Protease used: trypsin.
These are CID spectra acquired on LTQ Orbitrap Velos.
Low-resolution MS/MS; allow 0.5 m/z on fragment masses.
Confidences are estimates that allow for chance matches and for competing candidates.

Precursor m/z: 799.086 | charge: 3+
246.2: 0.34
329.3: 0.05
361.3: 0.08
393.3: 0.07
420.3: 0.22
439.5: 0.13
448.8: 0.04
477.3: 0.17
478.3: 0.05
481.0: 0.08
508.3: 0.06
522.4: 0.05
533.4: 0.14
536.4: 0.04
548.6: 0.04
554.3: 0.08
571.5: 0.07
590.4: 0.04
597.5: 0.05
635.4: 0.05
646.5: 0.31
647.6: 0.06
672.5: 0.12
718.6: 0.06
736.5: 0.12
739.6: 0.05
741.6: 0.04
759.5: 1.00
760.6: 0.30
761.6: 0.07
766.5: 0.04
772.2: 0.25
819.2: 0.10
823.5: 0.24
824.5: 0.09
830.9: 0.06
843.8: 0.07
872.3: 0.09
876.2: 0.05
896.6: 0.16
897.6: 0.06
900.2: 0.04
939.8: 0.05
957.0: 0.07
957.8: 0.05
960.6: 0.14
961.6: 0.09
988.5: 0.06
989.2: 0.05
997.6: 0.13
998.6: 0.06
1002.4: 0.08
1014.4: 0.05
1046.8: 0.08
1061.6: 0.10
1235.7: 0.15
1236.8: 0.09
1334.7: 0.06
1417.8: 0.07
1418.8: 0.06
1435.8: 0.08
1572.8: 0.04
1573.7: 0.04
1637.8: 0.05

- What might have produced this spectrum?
  [iTRAQ8plex]-DIILPTYDVTHSTLEAM[Oxidation]R
Conf.: confident
Next best: -

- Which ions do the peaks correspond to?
  y3 = 393.3 | b1 = 420.3 | b2 = 533.4 | y5 = 635.4 | b3 = 646.5 | b3 isotope = 647.6 | y6 = 736.5 | b4-H2O = 741.6 | b4 = 759.5 | b4 isotope = 760.6 | y14 2+ = 819.2 | y7 = 823.5 | y7 isotope = 824.5 | b13-H2O 2+ = 872.3 | y8 = 960.6 | y8 isotope = 961.6 | y17 2+ = 988.5 | b15 2+ = 1002.4 | y9 = 1061.6 | b8 = 1235.7 | b8 isotope = 1236.8 | b10-H2O = 1417.8 | b10-H2O isotope = 1418.8 | b10 = 1435.8

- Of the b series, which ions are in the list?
  b1, b2, b3, b4, b8, b10 and b15.

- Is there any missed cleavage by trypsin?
  None were missed.

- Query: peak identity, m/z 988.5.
  At m/z 988.5: y17 2+, corresponding to the last 17 residues (IILPTYDVTHSTLEAMR), charge 2+.